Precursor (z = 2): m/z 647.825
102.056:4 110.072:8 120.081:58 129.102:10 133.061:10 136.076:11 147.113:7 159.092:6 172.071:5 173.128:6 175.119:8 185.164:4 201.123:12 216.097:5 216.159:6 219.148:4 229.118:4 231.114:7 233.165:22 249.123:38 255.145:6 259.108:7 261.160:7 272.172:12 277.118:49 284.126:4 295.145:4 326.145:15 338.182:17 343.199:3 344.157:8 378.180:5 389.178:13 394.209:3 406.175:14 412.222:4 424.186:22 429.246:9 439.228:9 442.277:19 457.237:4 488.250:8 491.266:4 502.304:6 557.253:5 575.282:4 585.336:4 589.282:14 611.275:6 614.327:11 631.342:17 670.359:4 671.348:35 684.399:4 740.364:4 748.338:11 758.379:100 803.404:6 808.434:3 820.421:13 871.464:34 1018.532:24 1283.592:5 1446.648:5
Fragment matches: {"175.119": "y1", "272.172": "y2", "442.277": "y4", "614.327": "y6", "671.348": "y7", "758.379": "y8", "871.464": "y9", "1018.532": "y10", "277.118": "b2", "424.186": "b3", "255.145": "y2-NH3", "740.364": "y8-H2O", "259.108": "b2-H2O", "406.175": "b3-H2O", "102.056": "a1", "249.123": "a2", "173.128": "int. IS-CO", "201.123": "int. IS", "233.165": "int. FI-CO", "261.160": "int. FI", "295.145": "int. FF", "120.081": "imm. F"}
Rank 1: EFFISGGDGLPR
Match probability: 99%
PTMs: none
Monoisotopic mass: 1293.6354 Da
Explained intensity: 62%
Bond coverage: 8 of 11
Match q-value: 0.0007

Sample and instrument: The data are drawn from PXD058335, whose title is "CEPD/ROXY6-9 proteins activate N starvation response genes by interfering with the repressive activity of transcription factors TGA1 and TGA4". The sample derives from Arabidopsis thaliana. The proteins had been digested by trypsin. Spectrometer: Q Exactive HF. The software merged each recognised isotope cluster into one peak at charge 1.